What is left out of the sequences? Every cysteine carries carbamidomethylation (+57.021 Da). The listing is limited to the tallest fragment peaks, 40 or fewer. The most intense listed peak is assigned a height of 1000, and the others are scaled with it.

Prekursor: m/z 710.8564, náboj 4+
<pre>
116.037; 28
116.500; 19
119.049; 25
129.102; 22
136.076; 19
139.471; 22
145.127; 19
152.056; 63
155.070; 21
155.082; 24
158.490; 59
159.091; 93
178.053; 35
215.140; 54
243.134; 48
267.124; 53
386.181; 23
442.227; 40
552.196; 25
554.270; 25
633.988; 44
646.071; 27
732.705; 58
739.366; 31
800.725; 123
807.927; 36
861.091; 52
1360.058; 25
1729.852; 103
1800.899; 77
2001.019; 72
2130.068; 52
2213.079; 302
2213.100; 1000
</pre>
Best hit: LEQAWPDSLADGQLIKDDEGRDQLK (0.90)
Modified residues: none | Elemental formula: C122H194N34O44 | Precursor mass error: -0.8 ppm | Explained intensity: 59% | Cleavages seen: 8 of 24 | Source protein: Glucans biosynthesis glucosyltransferase H (mdoH, P62518) | Protein positions: 55-79 | Species: Escherichia coli
Peaks accounted for: y14^2+ 807.927, y15 1729.852, y16 1800.899, y18 2001.019, y20 2213.100, b2 243.134, b4 442.227, b23^3+ 861.091, y1-H2O 129.102, a2 215.140, int(QAW) 386.181, immonium W 159.091

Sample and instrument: Organism of origin: Escherichia coli. Sample conditions: strain: chi1488 (minicell-producing); material: minicells (cell poles); extract: anti-GFP pull-down of MS2-GFP-bound RNA, on-bead tryptic digest. Enzymatic digestion was performed using trypsin. MS/MS acquired on Q Exactive Plus. Note that fragments of known charge are reported as if singly charged.